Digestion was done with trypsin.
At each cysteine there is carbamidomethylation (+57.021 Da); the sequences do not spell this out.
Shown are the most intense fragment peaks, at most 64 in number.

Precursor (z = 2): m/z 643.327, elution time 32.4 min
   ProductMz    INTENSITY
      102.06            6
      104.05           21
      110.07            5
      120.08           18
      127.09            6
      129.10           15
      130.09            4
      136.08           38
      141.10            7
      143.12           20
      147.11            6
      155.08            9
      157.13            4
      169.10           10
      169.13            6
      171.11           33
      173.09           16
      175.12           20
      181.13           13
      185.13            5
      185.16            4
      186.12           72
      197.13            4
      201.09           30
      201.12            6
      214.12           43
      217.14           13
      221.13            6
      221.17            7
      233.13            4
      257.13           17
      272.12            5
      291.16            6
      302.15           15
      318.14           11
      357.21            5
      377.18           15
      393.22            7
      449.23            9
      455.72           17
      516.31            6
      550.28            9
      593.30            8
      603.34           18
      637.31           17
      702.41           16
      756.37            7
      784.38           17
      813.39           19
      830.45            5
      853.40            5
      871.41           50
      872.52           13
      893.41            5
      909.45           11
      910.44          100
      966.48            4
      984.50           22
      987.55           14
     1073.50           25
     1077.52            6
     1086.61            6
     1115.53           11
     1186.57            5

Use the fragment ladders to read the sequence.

The neutral mass calculated from the precursor m/z 643.327 and charge 2+ is 1284.639 Da.

The y-ion series, read from the C-terminus, with a start of 19.018 (water plus a proton):
y1 147.11: +128.09 = K
y3 291.16: +144.05 = perhaps G + S (order unknown)
y5 449.23: +158.07 = perhaps A + S, or G + T (order unknown)
y6 550.28: +101.05 = T
y7 637.31: +87.03 = S
y8 784.38: +147.07 = F
y9 871.41: +87.03 = S
y10 984.50: +113.09 = L/I
y11 1115.53: +131.03 = M
y12 1186.57: +71.04 = A
Subtracting the last y ion from MH+: 99.08 = V

b series from the N-terminal end, starting value H+ (1.007):
b2 171.11: +170.10 = perhaps A + V, or G + L/I (order unknown)
b3 302.15: +131.04 = M

Partial sequence: VAMLSFST[158.07][144.05]K. Each L may be isoleucine.

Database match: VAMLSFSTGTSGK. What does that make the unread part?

158.07 = GT (calculated 158.069)
144.05 = SG (calculated 144.053)
Whole peptide: calculated 1284.638 Da, measured 1284.639.

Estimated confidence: confident, 99%
What each peak is:
147.11  y1
291.16  y3
449.23  y5
550.28  y6
637.31  y7
784.38  y8
871.41  y9
984.50  y10
1115.53  y11
1186.57  y12
171.11  b2
302.15  b3
129.10  y1-H2O
130.09  y1-NH3
186.12  y2-H2O
853.40  y9-H2O
966.48  y10-H2O
143.12  a2
104.05  imm. M
120.08  imm. F